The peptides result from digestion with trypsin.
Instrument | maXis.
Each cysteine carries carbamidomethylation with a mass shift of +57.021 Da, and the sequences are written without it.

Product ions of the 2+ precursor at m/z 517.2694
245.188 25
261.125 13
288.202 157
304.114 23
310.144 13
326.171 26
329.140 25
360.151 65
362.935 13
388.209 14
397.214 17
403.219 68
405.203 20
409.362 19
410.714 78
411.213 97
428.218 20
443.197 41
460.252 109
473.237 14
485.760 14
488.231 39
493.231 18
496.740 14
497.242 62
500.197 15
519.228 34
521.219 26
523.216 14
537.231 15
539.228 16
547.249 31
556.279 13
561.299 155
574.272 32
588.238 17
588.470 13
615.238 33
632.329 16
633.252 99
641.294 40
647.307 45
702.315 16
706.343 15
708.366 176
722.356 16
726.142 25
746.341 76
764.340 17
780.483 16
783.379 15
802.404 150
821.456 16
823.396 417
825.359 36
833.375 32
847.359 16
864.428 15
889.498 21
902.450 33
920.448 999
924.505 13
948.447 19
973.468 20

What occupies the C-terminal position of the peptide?
Residue: arginine (R).

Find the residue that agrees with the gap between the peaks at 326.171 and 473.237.
Measured gap 147.066 versus residue mass 147.068: a match to phenylalanine (F).

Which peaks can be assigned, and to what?
y2 +LR (288.202), y4 +GD (460.252), y5 +T (561.299), y6 +F (708.366), y7 +D (823.396), y8 +P (920.448), b3 +LPD (326.171), b4 +F (473.237), b7 +TGD (746.341), b5-H2O (556.279), internal-PDFTGD (633.252)

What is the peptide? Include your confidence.
LPDFTGDLR
Estimated probability: 99%
Next best: -

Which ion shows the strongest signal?
The ion at m/z 920.448 is y8, corresponding to the last 8 residues (PDFTGDLR), charge 1+.

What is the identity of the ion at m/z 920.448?
At m/z 920.448: y8, corresponding to the last 8 residues (PDFTGDLR), charge 1+.

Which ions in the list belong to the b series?
b3, b4 and b7.